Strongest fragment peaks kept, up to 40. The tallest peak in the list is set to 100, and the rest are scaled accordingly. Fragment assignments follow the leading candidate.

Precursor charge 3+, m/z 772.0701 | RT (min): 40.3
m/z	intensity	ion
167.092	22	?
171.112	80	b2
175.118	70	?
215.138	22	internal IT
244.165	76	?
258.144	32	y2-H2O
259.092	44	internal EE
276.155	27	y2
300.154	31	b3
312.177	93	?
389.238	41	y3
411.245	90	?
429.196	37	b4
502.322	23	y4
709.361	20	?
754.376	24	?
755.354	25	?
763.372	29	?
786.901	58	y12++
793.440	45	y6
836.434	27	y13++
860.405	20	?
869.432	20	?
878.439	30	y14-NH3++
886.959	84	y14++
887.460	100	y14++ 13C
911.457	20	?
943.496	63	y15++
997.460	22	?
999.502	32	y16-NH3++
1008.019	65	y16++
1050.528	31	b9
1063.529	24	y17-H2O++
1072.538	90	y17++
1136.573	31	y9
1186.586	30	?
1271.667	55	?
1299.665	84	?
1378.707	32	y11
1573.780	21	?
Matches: {"GLEEITVH(cam)NKDEVYQILEK": "85%"}
Elemental formula: C102H164N26O35 | Calculated monoisotopic mass: 2313.1852 Da | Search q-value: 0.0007 | Protein match: Kinesin-like protein KIF11 (KIF11, P52732) | Taxon: Homo sapiens | Observed mass: 2313.188 Da | Order not fixed by the main ion series: G1-L2, D11-V13, Y14-Q15, E18-K19

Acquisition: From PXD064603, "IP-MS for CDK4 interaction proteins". The sample is from Homo sapiens. Sample details: strain: HEK-293T; material: cells; genotype: Flag-CDK4 overexpression; treatment: anti-Flag immunoprecipitation; time: 48 h after transfection; extract: Flag M2-agarose pull-down, SDS-PAGE. Proteins were subjected to digestion with trypsin. Fragmentation was carried out by HCD, with Orbitrap Fusion Lumos as the instrument.